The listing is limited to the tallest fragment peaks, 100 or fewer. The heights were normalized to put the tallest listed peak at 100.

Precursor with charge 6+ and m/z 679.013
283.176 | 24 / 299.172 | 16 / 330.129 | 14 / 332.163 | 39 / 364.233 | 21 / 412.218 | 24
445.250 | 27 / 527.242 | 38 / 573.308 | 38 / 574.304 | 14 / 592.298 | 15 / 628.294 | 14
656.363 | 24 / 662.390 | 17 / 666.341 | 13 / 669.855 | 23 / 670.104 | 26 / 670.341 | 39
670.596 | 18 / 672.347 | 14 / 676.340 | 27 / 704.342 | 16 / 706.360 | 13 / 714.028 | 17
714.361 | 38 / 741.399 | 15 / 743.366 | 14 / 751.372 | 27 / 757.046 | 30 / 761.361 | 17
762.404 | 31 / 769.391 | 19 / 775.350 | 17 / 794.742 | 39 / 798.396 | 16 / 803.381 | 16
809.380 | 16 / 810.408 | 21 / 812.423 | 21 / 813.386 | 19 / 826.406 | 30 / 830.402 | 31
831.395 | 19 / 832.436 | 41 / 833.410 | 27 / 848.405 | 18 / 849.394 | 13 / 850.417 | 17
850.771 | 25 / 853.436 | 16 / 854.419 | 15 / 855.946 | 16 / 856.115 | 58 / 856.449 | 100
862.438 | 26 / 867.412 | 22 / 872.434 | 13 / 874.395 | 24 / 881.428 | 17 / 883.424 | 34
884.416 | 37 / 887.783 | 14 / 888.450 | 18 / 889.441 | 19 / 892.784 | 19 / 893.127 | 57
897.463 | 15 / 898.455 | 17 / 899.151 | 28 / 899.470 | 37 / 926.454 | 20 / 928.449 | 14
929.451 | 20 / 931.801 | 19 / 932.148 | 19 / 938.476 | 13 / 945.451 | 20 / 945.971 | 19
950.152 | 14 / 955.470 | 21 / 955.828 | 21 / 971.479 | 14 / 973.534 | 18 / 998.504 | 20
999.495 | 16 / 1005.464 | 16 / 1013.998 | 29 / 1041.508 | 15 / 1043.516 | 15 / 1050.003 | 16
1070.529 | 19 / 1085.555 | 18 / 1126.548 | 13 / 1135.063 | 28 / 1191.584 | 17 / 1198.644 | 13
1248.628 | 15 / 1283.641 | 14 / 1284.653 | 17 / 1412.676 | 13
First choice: M(+15.99)ALIQMGSVEEAVQALIELHNHDLGENHHLRVSFSK
Est. probability: 90%
Modified residues: oxidation on M1; Calculated mass: 4068.0310 Da; Explained intensity: 35%; Bonds covered: 15 of 35; Precursor neutral mass: 4068.034 Da
Annotation:
- 762.404: y13^2+
- 888.450: y15^2+
- 1013.998: y17^2+
- 676.340: y17^3+
- 1070.529: y18^2+
- 714.028: y18^3+
- 1135.063: y19^2+
- 757.046: y19^3+
- 1191.584: y20^2+
- 794.742: y20^3+
- 832.436: y21^3+
- 856.115: y22^3+
- 998.504: y26^3+
- 332.163: b3
- 445.250: b4
- 573.308: b5
- 704.342: b6
- 761.361: b7
- 848.405: b8
- 1126.548: y19-17^2+
- 743.366: b7-18
- 830.402: b8-18
- 929.451: b9-18
- 299.172: internal-AVQ
- 330.129: internal-EEA
- 714.361: y18^3+ 13C
- 856.449: y22^3+ 13C

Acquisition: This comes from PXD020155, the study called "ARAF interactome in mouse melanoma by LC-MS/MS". Species sampled: Mus musculus. Sample conditions: strain: NRAS-mutated mouse melanoma cells; material: cultured melanoma cells; medium: HAM F-12 with 10% fetal bovine serum; extract: anti-ARAF immunoprecipitation, on-bead tryptic digest. For digestion, trypsin was used. Instrument: Q Exactive HF-X, HCD.